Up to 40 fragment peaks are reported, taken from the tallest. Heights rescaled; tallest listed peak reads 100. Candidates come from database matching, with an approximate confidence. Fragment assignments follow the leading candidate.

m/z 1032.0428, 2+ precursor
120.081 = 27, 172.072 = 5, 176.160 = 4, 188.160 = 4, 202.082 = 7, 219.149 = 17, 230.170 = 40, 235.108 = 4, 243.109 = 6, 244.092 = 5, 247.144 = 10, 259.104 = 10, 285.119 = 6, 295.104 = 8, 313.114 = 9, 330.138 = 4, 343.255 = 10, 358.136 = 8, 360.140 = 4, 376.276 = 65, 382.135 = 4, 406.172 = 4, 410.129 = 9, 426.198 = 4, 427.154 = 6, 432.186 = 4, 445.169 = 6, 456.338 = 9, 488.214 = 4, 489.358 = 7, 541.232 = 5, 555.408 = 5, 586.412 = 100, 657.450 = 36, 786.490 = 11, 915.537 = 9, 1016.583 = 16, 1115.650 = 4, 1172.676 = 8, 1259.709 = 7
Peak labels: 120.08 -> imm. F, 172.07 -> int(NG), 202.08 -> int(SN), 219.15 -> a2, 230.17 -> tag ion, 235.11 -> int(FS), 243.11 -> int(NGA), 244.09 -> int(GAD), 247.14 -> b2, 259.10 -> int(SNG), 330.14 -> int(SNGA), 358.14 -> int(NGAD), 360.14 -> int(TEE), 376.28 -> y1, 406.17 -> int(FSNG), 488.21 -> b5-NH3, 489.36 -> y2, 586.41 -> y3, 657.45 -> y4, 786.49 -> y5, 915.54 -> y6, 1016.58 -> y7, 1115.65 -> y8, 1172.68 -> y9, 1259.71 -> y10
Putative IDs: {"VFSNGADLSGVTEEAPLK[TMT6plex]": "99%"}
Formula: C88[13C]4H148N21[15N]O31
Monoisotopic mass: 2062.0785 Da
Explained intensity: 82%
Taxon: Homo sapiens
Precursor neutral mass: 2062.071 Da

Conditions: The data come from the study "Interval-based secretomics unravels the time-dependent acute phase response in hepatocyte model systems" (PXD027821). Sample: Homo sapiens. Recorded for this sample: material: secretome (cell culture supernatant). The proteins underwent trypsin digestion. MS/MS acquired on Q Exactive.